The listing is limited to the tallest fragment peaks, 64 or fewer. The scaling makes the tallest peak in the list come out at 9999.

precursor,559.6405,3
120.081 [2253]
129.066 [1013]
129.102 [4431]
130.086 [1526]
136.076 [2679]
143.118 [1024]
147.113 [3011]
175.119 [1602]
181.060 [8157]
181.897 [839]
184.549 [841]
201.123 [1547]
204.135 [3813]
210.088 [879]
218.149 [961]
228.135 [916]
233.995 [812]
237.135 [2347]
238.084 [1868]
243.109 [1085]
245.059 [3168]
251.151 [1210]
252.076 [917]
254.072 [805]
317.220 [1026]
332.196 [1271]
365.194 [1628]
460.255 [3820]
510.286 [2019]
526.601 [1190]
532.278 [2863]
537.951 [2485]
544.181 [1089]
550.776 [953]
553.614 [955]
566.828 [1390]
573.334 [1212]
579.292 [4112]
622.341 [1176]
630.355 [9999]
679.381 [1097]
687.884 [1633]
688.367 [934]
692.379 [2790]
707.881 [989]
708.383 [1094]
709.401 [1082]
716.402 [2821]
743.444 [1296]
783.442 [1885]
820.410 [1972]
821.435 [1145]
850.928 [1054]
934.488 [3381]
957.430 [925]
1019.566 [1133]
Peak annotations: y1-H2O 129.102; y1-NH3 130.086; y1 147.113; y2-NH3 201.123; y2 218.149; b2 237.135; internal AGN 243.109; y3 332.196; b3 365.194; y5 460.255; y6 573.334; b5 579.292; y7 630.355; b6 692.379; y8 743.444; b8 934.488
Likeliest peptide: VHQVDIQNIGIAGNAK
Match confidence: high
Mods: none
Calculated monoisotopic mass: 1675.9006 Da
Mass error: -0.5 ppm
Share of listed intensity explained: 40%
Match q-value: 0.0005
Protein: WD_REPEATS_REGION domain-containing protein (CELE_F46C5.9, G5EFD7)
Protein positions: 190-205
Taxon: Caenorhabditis elegans
Stretches of unproven order: V1-H2, V4-D5, Q7-N8, A12-G13

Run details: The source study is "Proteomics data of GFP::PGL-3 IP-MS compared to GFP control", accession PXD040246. Sample: Caenorhabditis elegans. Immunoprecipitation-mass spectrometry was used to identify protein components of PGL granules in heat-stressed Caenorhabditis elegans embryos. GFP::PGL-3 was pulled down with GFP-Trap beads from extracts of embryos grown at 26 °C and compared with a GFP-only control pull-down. Experimental condition: material: embryos; treatment: heat stress (26 °C); extract: GFP-Trap immunoprecipitation. The proteins had been digested by trypsin. Fragmentation by HCD; spectra measured on Orbitrap Exploris 480.